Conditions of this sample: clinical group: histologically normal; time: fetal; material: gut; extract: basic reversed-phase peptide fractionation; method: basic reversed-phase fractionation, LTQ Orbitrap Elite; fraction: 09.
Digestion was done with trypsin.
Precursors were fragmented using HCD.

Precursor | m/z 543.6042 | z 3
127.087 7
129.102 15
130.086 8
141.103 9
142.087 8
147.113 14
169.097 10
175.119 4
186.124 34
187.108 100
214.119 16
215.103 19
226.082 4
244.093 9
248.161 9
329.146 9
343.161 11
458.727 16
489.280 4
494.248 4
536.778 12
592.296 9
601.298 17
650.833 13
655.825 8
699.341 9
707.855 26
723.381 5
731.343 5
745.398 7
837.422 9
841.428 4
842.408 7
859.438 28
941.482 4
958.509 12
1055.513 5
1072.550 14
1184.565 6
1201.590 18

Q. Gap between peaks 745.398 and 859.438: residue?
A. The residue mass of asparagine (N) is 114.043, which matches the gap of 114.040.

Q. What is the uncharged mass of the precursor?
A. 1627.791 Da; that is (m/z − 1.00728) times 3.

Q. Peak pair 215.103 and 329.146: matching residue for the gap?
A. Gap 114.043: asparagine (N), residue mass 114.043.

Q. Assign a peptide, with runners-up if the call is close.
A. DVNVENVNQQRGEK (confidence 99%)

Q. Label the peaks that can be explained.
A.
y1+ +K	147.113
y4+ +RGE	489.280
y6+ +QQ	745.398
y7+ +N	859.438
y8+ +V	958.509
y9+ +N	1072.550
y9++	536.778
y10+ +E	1201.590
y10++	601.298
y11++ +V	650.833
y12++ +N	707.855
b2+ +DV	215.103
b3+ +N	329.146
y1-H2O+	129.102
y1-NH3+	130.086
y7-H2O+	841.428
y7-NH3+	842.408
y8-NH3+	941.482
y9-NH3+	1055.513
y10-NH3+	1184.565
y10-H2O++	592.296
y12-NH3++	699.341
a2+	187.108
int. VN-CO	186.124
int. VN	214.119
int. EN-H2O	226.082
int. EN	244.093
int. NVE	343.161

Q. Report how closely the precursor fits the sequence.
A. The calculated m/z is 543.6044, so the error is -0.4 ppm.